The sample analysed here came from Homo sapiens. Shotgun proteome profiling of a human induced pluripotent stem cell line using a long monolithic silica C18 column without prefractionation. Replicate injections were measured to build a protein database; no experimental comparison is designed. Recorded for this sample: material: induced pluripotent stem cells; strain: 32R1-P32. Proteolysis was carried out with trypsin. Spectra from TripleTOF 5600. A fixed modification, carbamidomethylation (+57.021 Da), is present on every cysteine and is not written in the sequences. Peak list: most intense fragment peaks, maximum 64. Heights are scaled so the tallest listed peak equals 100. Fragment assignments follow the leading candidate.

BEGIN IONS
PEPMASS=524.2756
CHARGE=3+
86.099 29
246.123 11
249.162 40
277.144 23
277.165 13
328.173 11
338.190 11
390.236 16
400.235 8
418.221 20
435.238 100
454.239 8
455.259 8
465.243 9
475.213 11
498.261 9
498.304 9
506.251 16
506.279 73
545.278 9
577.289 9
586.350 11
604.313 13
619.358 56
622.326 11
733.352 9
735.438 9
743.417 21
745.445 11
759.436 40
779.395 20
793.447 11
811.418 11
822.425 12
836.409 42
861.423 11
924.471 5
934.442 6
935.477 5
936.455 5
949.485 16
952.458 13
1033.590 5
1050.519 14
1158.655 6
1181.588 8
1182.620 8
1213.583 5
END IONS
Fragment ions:
y3+ +PYR	435.238
y4+ +A	506.279
y5+ +L	619.358
y6+ +C	779.395
y7+ +G	836.409
y8+ +L	949.485
y10+ +MT	1181.588
b3+ +LYI	390.236
b5+ +MT	622.326
b8+ +LGC	952.458
b5-H2O+	604.313
b8-H2O+	934.442
a2+	249.162
a8+	924.471
imm(L/I)	86.099
Candidates:
1. LYIMTLGCLAPYR - 99%
Theoretical neutral mass: 1569.8047 Da | Precursor mass error: +0.1 ppm | Explained intensity: 54% | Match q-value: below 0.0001 | Species: Homo sapiens | Precursor neutral mass: 1569.805 Da